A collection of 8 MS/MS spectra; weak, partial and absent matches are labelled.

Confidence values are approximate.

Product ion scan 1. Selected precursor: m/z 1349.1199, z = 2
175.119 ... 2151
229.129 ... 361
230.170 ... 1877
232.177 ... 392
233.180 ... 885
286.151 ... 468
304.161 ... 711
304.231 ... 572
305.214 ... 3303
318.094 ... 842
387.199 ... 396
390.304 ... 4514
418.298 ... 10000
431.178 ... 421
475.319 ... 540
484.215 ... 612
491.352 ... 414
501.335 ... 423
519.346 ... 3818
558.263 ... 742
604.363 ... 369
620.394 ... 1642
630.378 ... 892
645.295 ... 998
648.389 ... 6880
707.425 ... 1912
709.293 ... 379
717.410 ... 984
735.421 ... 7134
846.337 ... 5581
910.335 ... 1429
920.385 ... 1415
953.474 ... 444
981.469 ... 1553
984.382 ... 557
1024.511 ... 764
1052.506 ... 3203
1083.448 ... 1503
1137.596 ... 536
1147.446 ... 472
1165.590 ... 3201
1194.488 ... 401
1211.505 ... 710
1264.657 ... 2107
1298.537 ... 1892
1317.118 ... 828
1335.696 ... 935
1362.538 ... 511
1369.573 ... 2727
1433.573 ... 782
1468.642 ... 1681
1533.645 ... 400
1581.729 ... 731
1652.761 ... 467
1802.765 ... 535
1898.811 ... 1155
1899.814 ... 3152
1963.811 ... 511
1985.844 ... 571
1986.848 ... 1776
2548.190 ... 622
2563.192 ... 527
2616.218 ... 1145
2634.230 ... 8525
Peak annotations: y1 (175.12), y2 (304.16), y6 (709.29), y8 (984.38), y9 (1147.45), y11 (1362.54), y12 (1433.57), b1 (418.30), b2 (519.35), b3 (648.39), b4 (735.42), b6 (981.47), b7 (1052.51), b8 (1165.59), b9 (1264.66), b10 (1335.70), y2-18 (286.15), y3-64 (387.20), y5-64 (558.26), y6-64 (645.30), y7-17 (910.34), y8-64 (920.39), y9-64 (1083.45), y10-64 (1211.51), y11-64 (1298.54), y12-64 (1369.57), y13-64 (1468.64), y14-64 (1581.73), y15-64 (1652.76), y17-64 (1898.81), y18-64 (1985.84), b2-18 (501.34), b3-18 (630.38), b4-18 (717.41), a1 (390.30), a2 (491.35), a3 (620.39), a4 (707.43), a6 (953.47), a7 (1024.51), a8 (1137.60), prec-64^2 (1317.12), internal PC[+45.9877]A (318.09), internal PC[+45.9877]AL (431.18), cleaved tag (305.21)
Assignment: [+304.2071]-LTESPC[+45.9877]ALVASQYGW[+31.9898]SGNM[+15.9949]ER, tentative

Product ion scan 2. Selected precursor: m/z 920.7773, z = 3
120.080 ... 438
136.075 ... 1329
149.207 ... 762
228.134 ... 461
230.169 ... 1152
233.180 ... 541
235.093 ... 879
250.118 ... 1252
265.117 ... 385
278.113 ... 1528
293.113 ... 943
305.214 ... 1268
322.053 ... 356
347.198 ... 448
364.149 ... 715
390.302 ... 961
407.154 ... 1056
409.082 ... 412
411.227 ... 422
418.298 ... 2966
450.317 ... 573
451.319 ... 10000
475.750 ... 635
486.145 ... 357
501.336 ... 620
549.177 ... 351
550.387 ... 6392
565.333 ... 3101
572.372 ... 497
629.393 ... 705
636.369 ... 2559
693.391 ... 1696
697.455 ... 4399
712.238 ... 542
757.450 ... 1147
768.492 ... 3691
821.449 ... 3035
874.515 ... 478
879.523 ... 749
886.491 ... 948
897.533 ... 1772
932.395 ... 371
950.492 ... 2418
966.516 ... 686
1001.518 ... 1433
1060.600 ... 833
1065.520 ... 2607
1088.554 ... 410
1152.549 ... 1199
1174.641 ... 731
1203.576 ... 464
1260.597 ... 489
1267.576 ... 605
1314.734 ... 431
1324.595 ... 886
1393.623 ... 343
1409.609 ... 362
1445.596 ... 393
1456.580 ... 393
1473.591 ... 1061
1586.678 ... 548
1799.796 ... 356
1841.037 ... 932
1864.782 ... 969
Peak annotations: y1 (451.32), y2 (550.39), y3 (697.46), y4 (768.49), y5 (897.53), y6 (1060.60), y7 (1174.64), b1 (418.30), b2 (565.33), b3 (636.37), b4 (693.39), b5 (821.45), b6 (950.49), b7 (1065.52), b8 (1152.55), b9 (1267.58), b10 (1324.60), b11 (1473.59), b12 (1586.68), y5-18 (879.52), b2-64 (501.34), b3-64 (572.37), b4-64 (629.39), b5-64 (757.45), b6-64 (886.49), b7-64 (1001.52), b8-64 (1088.55), b9-64 (1203.58), b10-64 (1260.60), b11-17 (1456.58), b14-64 (1799.80), a1 (390.30), a11 (1445.60), internal IN (228.13), internal NY-28 (250.12), internal YE-28 (265.12), internal NY (278.11), internal YE (293.11), internal N[+0.9840]GC[+45.9877] (322.05), internal YEA (364.15), internal NYE (407.15), internal SN[+0.9840]GC[+45.9877] (409.08), immonium F (120.08), immonium Y (136.08), cleaved tag (305.21)
Assignment: [+304.2071]-LM[+15.9949]AGQEDSN[+0.9840]GC[+45.9877]INYEAFVK[+304.2071], fairly confident
Protein match: Myosin light chain 3 (Myl3, P09542)

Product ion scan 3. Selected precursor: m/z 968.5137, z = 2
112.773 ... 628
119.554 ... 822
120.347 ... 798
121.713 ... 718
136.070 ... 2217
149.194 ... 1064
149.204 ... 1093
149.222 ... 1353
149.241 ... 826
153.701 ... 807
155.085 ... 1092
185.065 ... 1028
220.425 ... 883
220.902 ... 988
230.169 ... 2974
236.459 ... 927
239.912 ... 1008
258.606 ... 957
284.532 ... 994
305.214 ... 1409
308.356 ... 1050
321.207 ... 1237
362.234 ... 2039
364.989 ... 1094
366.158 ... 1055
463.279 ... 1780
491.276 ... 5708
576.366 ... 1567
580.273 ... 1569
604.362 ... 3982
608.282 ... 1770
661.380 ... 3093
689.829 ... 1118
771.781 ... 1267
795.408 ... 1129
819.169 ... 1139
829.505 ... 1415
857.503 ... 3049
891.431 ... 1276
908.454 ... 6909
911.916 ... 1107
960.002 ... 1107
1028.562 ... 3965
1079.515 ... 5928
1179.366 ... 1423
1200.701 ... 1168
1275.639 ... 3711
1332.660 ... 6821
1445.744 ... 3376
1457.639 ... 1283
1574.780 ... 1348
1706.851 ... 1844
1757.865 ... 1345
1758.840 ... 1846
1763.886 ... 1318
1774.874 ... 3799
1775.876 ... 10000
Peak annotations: y9 (795.41), y10 (908.45), y12 (1079.52), y14 (1275.64), y15 (1332.66), y16 (1445.74), y17 (1574.78), b1 (362.23), b2 (491.28), b3 (604.36), b4 (661.38), b6 (857.50), b8 (1028.56), y10-17 (891.43), a2 (463.28), a3 (576.37), a6 (829.51), prec-17^2 (960.00), cleaved tag (305.21)
Assignment: [TMTpro]-GELGPVGNP[Oxidation]GP[Oxidation]AGPAGPR, doubtful / [TMTpro]-GELGPVGNP[Oxidation]GPAGP[Oxidation]AGPR, doubtful / [TMTpro]-GELGPVGNP[Oxidation]GPAGPAGP[Oxidation]R, doubtful

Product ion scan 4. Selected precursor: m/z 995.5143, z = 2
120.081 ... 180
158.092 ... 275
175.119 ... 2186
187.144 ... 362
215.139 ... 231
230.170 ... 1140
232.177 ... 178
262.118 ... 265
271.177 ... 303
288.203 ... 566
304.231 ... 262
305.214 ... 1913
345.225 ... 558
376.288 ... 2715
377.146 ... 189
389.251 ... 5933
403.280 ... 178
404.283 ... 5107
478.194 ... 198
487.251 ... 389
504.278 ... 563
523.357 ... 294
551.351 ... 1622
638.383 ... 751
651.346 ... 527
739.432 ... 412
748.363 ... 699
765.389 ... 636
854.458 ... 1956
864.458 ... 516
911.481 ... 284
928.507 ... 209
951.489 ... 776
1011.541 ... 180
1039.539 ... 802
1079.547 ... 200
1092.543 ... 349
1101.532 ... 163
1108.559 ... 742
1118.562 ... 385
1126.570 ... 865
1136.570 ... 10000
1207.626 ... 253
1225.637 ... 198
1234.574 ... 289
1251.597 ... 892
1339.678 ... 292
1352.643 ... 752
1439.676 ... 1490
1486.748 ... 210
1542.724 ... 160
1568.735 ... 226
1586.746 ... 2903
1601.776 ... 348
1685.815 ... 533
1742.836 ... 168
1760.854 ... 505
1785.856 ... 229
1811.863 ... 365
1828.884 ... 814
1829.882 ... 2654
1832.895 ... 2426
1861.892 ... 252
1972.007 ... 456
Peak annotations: y1 (175.12), y2 (288.20), y3 (389.25), y4 (504.28), y5 (651.35), y6 (765.39), y7 (864.46), y8 (951.49), y9 (1079.55), y10 (1136.57), y11 (1251.60), y12 (1352.64), y13 (1439.68), y14 (1586.75), b1 (404.28), b2 (551.35), b3 (638.38), b4 (739.43), b5 (854.46), b6 (911.48), b7 (1039.54), b8 (1126.57), b9 (1225.64), b10 (1339.68), b11 (1486.75), b12 (1601.78), y1-17 (158.09), y2-17 (271.18), y4-17 (487.25), y6-17 (748.36), y10-18 (1118.56), y11-17 (1234.57), y14-18 (1568.74), b8-18 (1108.56), b9-18 (1207.63), a1 (376.29), a2 (523.36), a7 (1011.54), internal TI-28 (187.14), internal TI (215.14), internal NF (262.12), internal NFD (377.15), internal NFDT (478.19), immonium F (120.08), cleaved tag (305.21)
Assignment: [TMTpro]-VFSTN[Deamidated]GQSVNFDTIR, confident
Protein match: Pulmonary surfactant-associated protein A (Sftpa1, P35242)

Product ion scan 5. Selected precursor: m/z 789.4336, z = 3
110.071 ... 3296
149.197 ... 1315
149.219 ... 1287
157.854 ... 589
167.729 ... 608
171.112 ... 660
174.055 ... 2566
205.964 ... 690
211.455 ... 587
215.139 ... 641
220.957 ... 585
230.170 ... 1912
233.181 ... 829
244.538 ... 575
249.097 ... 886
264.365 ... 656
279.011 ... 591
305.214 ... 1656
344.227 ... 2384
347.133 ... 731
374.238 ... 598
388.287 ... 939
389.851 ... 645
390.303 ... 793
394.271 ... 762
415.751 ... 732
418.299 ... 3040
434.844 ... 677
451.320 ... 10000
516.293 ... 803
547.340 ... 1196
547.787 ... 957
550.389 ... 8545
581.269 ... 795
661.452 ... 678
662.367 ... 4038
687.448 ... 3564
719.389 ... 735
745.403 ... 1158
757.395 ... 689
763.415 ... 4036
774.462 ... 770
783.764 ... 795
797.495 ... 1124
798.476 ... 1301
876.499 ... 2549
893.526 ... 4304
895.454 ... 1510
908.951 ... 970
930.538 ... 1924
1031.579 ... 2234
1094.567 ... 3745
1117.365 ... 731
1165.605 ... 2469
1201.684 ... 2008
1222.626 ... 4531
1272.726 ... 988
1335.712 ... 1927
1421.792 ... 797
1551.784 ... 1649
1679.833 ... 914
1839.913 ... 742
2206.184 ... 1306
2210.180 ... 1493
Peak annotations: y1 (451.32), y2 (550.39), y3 (687.45), y3^2 (344.23), y5 (930.54), y6 (1031.58), y6^2 (516.29), y8 (1201.68), y9 (1272.73), b1 (418.30), b2 (547.34), b3 (662.37), b4 (763.42), b5 (876.50), b6 (1094.57), b7 (1165.61), b8 (1222.63), b9 (1335.71), b11 (1551.78), b12 (1679.83), b13^2 (908.95), y4-18 (797.50), y4-17 (798.48), b4-18 (745.40), a1 (390.30), prec-17^3 (783.76), internal GL (171.11), internal TL (215.14), internal W[Dioxidation]AG (347.13), immonium H (110.07), cleaved tag (305.21)
Assignment: [TMTpro]-LEDTLW[Dioxidation]AGLTDQHVK[TMTpro], fairly confident
Protein match: 3-ketoacyl-CoA thiolase, mitochondrial (Acaa2, Q8BWT1)

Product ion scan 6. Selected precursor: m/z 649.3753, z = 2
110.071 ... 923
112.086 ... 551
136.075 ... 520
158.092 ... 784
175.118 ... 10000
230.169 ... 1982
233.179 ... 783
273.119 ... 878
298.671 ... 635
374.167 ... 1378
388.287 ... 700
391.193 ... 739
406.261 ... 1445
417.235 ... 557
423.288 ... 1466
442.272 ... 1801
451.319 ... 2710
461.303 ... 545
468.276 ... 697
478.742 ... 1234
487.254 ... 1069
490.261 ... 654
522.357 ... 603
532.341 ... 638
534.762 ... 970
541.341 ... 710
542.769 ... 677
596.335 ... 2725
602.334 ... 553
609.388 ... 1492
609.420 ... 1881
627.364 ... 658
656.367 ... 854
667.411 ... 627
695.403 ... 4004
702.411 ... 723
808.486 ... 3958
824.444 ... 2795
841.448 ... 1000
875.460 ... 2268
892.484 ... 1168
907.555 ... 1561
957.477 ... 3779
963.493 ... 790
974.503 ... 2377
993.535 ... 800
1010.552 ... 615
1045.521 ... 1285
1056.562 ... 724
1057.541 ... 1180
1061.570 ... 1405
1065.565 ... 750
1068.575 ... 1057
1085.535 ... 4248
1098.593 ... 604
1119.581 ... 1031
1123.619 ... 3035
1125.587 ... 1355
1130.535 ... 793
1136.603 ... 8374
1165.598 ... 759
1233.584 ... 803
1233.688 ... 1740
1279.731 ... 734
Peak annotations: y1 (175.12), y3 (391.19), y4 (490.26), y6 (702.41), y7 (892.48), b1 (406.26), b2 (596.34), b3 (695.40), b4 (808.49), b5 (907.56), b7 (1123.62), y1-17 (158.09), y2-17 (273.12), y3-17 (374.17), y7-17 (875.46), a3 (667.41), immonium R-17 (112.09)
Assignment: [TMTpro]-TW[Trp->Kynurenin]VLVTDR, fairly confident
Protein match: Titin (Ttn, A2ASS6)

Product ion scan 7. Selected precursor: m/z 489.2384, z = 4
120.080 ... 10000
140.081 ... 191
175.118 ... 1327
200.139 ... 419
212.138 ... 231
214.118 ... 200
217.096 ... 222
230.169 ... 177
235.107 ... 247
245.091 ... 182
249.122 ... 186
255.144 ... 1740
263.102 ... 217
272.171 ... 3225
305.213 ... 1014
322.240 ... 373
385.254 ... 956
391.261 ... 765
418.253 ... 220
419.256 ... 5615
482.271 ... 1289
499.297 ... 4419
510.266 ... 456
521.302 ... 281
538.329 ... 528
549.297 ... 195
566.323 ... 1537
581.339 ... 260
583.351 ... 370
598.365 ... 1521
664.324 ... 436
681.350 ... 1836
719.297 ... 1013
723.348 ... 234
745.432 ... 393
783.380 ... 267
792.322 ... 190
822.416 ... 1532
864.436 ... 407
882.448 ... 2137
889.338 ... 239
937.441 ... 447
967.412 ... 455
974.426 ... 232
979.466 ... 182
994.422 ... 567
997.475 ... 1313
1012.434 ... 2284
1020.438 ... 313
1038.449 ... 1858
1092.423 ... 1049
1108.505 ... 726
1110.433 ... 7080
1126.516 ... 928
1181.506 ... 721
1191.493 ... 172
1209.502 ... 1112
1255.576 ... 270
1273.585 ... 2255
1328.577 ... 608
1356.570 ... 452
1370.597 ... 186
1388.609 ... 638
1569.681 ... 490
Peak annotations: y1 (175.12), y2 (272.17), y3 (385.25), y4 (499.30), y5 (598.37), y6 (745.43), y8 (997.48), y9 (1126.52), y10 (1273.59), y11 (1388.61), b1 (419.26), b2 (566.32), b3 (681.35), b6 (1110.43), b7 (1209.50), b8 (1356.57), b10 (1569.68), y2-17 (255.14), y4-17 (482.27), y5-17 (581.34), y8-18 (979.47), y9-18 (1108.51), y10-18 (1255.58), y11-18 (1370.60), b2-17 (549.30), b3-17 (664.32), b6-18 (1092.42), b7-18 (1191.49), a1 (391.26), a2 (538.33), a7 (1181.51), a8 (1328.58), internal VN (214.12), internal FD-28 (235.11), internal FD (263.10), immonium F (120.08), cleaved tag (305.21)
Assignment: [TMTpro]-NFDFEDVFVNIPR with a calcium ion in place of two protons (+37.947 Da) (unlocalised), fairly confident
Protein match: NADH dehydrogenase [ubiquinone] 1 alpha subcomplex subunit 9, mitochondrial (Ndufa9, Q9DC69)

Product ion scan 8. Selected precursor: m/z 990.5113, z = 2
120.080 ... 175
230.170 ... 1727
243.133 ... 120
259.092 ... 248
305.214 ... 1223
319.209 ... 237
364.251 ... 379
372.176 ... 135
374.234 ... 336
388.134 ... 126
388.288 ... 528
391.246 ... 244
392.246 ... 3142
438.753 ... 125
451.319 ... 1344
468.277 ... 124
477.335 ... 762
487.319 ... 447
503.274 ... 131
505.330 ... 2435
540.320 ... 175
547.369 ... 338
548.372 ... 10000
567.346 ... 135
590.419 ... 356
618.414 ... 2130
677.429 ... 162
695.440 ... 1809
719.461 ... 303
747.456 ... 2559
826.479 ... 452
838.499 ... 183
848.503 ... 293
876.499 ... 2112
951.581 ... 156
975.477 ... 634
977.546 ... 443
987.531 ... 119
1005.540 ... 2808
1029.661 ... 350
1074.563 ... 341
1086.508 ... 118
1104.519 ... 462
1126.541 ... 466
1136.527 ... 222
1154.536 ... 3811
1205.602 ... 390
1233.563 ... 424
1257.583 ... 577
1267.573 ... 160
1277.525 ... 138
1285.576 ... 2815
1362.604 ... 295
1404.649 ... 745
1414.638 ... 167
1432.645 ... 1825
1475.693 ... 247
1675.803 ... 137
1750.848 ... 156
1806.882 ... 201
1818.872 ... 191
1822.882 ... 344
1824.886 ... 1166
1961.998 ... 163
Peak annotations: y1 (451.32), y2 (548.37), y3 (695.44), y4 (826.48), y5 (975.48), y6 (1104.52), y7 (1233.56), y8 (1362.60), y9 (1475.69), b1 (392.25), b2 (505.33), b3 (618.41), b4 (747.46), b5 (876.50), b6 (1005.54), b7 (1154.54), b8 (1285.58), b9 (1432.65), y3-18 (677.43), y6-18 (1086.51), b2-18 (487.32), b6-18 (987.53), b7-18 (1136.53), b8-18 (1267.57), b9-18 (1414.64), a1 (364.25), a2 (477.34), a3 (590.42), a4 (719.46), a5 (848.50), a6 (977.55), a7 (1126.54), a8 (1257.58), a9 (1404.65), internal LE (243.13), internal EE (259.09), internal LEE (372.18), internal EEE (388.13), immonium F (120.08), cleaved tag (305.21)
Assignment: [+304.2071]-SILEEEC[+45.9877]MFPK[+304.2071], fairly confident

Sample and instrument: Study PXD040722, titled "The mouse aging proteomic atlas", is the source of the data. Origin (species): Mus musculus. For digestion, trypsin was used. Instrument for these spectra: Orbitrap Fusion Lumos.